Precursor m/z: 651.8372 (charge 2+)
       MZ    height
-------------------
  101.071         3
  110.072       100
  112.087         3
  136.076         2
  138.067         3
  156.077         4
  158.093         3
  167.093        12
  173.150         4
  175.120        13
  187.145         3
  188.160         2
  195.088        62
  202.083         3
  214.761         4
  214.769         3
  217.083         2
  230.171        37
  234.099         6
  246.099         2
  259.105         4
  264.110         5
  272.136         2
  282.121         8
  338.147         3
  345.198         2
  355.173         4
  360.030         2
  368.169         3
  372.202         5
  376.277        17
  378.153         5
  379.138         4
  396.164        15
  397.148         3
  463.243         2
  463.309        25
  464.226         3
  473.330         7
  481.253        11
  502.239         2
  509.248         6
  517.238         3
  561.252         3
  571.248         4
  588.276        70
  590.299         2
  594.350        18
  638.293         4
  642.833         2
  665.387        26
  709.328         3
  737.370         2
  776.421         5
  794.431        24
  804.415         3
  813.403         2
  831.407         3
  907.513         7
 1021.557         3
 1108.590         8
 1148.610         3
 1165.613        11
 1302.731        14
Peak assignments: Imm-H 110.072, a2 167.093, b2 195.088, internal-SN 202.083, intact tag 230.171, internal-GSN 259.105, b3-H2O 264.110, b3 282.121, a4 368.169, y1 376.277, b4-H2O 378.153, b4-NH3 379.138, b4 396.164, y2 463.309, a5 481.253, b5 509.248, y3 594.350, b6 638.293, parent-H2O^2 642.833, y4 665.387, b7 709.328, y5-H2O 776.421, y5 794.431, y6 907.513, y7 1021.557, y8 1108.590, y9 1165.613
Proposed sequence: HGSNIEAMSK[TMT6plex]
Certainty: secure
Explained intensity: 68%
Backbone bonds with an ion: 9 of 9
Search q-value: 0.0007
From protein: Acetyl-CoA acetyltransferase, cytosolic (ACAT2, Q9BWD1)
Order not fixed by the main ion series: none

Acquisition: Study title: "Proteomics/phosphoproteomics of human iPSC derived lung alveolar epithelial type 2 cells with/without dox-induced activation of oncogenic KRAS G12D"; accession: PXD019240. The biological material was derived from Homo sapiens. Conditions of this sample: strain: iPSC line with NKX2-1 GFP and SFTPC tdTomato reporters; material: iPSC-derived alveolar epithelial type 2 cells; genotype: doxycycline-inducible KRAS G12D in AAVS1; extract: whole proteome; tmt mix: doxycycline vs vehicle. Protein digestion was performed with trypsin. Run on Q Exactive HF-X. Charge deconvolution was applied to those fragments whose charge was readable.